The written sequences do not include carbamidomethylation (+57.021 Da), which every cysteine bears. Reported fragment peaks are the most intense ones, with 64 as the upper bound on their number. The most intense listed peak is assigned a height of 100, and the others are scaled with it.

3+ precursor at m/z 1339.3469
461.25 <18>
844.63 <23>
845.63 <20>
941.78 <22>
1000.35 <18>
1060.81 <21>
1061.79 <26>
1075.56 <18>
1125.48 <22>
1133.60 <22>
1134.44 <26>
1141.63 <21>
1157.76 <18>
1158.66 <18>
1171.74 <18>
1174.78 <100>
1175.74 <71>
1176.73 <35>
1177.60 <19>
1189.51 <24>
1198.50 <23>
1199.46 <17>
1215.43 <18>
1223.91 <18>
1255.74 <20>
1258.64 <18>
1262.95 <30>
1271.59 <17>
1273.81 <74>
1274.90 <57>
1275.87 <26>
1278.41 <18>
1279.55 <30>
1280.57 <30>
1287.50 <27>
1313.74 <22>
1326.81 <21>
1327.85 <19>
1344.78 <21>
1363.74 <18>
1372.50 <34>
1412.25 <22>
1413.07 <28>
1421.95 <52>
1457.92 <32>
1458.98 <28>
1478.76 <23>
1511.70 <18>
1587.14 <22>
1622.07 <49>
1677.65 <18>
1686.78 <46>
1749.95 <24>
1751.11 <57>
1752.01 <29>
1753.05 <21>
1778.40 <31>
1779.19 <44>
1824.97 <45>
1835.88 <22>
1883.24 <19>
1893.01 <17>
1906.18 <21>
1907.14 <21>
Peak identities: y4 at 461.25 | y8 at 844.63 | y10 at 1060.81 | b23 2+ at 1134.44 | y11-NH3 at 1157.76 | y11 at 1174.78 | y11 iso1 at 1175.74 | y22 2+ or b24-H2O 2+ at 1189.51 | b24 2+ at 1198.50 | y12-H2O at 1255.74 | y12 at 1273.81 | y12 iso1 at 1274.90 | b25 2+ at 1280.57 | y13-H2O at 1326.81 | y13-H2O iso1 at 1327.85 | y13 at 1344.78 | b27 2+ at 1372.50 | b28-H2O 2+ at 1413.07 | b28 2+ at 1421.95 | y14 at 1457.92 | y14 iso1 at 1458.98 | b29 2+ at 1478.76 | y27 2+ at 1511.70 | b31 2+ at 1587.14 | b32 2+ or b17-NH3 at 1622.07 | b33-H2O 2+ at 1677.65 | b33 2+ at 1686.78 | y16 at 1749.95 | b35 2+ at 1778.40 | b36 2+ at 1835.88 | b37-H2O 2+ or b19 at 1883.24 | y18 at 1906.18 | y18 iso1 at 1907.14
Best hit: VIGVGGGGNNAVNRMIEN[Deamidated]EVQ[Deamidated]GVEYIAVNTDAQALNLSK (prob. 20%) / VIGVGGGGNNAVN[Deamidated]RMIENEVQ[Deamidated]GVEYIAVNTDAQALNLSK (prob. 10%) / VIGVGGGGN[Deamidated]NAVNRMIENEVQ[Deamidated]GVEYIAVNTDAQALNLSK (prob. 10%) / VIGVGGGGNN[Deamidated]AVNRMIENEVQ[Deamidated]GVEYIAVNTDAQALNLSK (prob. 10%)

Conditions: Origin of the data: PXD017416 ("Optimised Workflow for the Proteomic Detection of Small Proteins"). Source organism: Bacillus subtilis subsp. subtilis str. 168. Conditions of this sample: strain: 168 trp+; material: cells (intracellular proteins); extract: Lys-C digest; method: LTQ Orbitrap Elite, CID. Fragmentation mode: CID. Low-resolution MS/MS; allow 0.5 m/z on fragment masses.